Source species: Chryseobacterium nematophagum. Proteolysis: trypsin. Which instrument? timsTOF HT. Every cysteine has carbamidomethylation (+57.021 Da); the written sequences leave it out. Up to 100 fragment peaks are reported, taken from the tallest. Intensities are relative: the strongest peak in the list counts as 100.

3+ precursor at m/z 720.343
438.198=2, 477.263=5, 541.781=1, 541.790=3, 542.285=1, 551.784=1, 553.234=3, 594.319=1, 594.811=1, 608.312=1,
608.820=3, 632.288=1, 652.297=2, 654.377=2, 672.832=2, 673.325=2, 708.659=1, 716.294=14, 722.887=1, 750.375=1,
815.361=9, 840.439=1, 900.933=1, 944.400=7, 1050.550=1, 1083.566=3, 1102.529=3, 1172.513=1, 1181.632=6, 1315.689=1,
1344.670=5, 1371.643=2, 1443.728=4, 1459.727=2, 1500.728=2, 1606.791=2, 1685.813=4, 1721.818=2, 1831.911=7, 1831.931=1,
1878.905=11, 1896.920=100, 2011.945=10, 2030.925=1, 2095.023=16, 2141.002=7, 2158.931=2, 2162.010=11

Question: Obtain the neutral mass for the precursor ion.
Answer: The value is 2158.007 Da, the product of (m/z − 1.00728) and 3.

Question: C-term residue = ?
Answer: Lysine (K)

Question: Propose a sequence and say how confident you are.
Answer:
- FDPNWKKADIEVYDM(+15.99)SGK, probability 99%

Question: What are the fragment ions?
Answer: 438.198 y4, 553.234 y5, 608.312 b10^2, 652.297 y6-CH4SO, 654.377 int PNWKK, 672.832 b11^2, 716.294 y6, 750.375 y13^2, 815.361 y7, 944.400 y8, 1102.529 b9, 1172.513 y10, 1344.670 b11, 1371.643 y12, 1443.728 b12, 1606.791 b13, 1685.813 y14, 1721.818 b14, 1878.905 y16-H2O, 1896.920 y16, 2011.945 y17